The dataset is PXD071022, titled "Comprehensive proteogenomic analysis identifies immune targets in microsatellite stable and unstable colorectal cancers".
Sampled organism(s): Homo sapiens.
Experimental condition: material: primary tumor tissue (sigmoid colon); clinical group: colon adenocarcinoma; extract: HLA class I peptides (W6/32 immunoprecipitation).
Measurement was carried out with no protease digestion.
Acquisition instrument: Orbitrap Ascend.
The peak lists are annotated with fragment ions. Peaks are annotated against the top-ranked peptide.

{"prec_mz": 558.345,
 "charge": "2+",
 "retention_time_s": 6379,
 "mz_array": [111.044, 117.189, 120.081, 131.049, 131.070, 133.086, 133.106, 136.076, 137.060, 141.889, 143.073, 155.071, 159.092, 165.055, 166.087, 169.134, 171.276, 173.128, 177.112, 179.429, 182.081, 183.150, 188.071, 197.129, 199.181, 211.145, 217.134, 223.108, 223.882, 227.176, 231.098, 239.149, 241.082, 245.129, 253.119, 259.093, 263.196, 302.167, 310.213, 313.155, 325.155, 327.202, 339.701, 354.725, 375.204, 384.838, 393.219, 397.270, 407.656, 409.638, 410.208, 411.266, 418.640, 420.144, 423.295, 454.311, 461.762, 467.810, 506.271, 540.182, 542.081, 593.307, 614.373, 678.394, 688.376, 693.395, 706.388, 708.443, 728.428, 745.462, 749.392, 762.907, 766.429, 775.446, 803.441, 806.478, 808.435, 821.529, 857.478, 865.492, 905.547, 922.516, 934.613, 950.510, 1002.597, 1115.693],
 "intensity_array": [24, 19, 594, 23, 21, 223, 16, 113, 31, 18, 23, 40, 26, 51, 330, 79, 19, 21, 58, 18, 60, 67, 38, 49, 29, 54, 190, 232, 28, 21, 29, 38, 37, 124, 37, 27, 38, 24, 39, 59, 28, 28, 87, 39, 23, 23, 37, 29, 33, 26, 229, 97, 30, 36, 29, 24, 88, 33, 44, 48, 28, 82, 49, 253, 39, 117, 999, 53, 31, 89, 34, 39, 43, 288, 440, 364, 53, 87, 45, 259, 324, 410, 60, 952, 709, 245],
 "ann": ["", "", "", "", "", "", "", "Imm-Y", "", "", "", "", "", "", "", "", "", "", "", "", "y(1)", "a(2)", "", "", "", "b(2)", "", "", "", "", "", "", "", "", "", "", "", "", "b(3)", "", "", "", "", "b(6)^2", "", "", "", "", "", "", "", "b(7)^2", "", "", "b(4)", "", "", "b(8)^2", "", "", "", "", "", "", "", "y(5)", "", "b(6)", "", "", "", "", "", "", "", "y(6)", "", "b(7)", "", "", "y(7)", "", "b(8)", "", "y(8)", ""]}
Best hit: LPVLERLIY
Posterior probability: 0.99
Other contenders: none close
PTMs: none
Formula: C54H90N12O13
Bonds covered: 7 of 8
Protein: Probable ATP-dependent RNA helicase DDX27 (DDX27, Q96GQ7)